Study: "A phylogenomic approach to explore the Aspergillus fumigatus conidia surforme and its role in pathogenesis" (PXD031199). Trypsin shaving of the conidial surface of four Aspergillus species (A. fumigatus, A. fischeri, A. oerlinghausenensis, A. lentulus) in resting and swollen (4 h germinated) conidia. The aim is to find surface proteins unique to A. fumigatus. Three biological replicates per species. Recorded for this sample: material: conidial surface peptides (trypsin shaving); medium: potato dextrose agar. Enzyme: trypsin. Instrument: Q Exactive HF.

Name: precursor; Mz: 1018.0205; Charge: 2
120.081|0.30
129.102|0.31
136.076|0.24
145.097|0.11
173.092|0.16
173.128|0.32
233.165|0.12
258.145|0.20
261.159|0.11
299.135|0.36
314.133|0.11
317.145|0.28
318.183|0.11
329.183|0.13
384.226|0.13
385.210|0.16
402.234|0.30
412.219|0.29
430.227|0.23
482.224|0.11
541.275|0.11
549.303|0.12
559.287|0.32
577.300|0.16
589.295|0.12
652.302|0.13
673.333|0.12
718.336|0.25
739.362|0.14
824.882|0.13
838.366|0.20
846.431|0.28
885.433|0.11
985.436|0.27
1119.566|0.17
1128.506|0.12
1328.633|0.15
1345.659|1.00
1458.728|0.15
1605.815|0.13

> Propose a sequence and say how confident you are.
TASGIFLPESSVKEQNEAK (0.99)

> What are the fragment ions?
120.081  imm. F
129.102  y1-H2O+
145.097  a2+
173.092  b2+
233.165  int(IF-CO)
258.145  int(KE)
261.159  int(IF)
299.135  b4-H2O+
314.133  int(PES)
317.145  b4+
318.183  int(GIF)
329.183  y3-H2O+
402.234  a5+
412.219  b5-H2O+
430.227  b5+
549.303  a6+
559.287  b6-H2O+
577.300  b6+
589.295  y5+
673.333  y12++
718.336  y6+
846.431  y7+
1119.566  y10+
1328.633  y12-NH3+
1345.659  y12+
1458.728  y13+
1605.815  y14+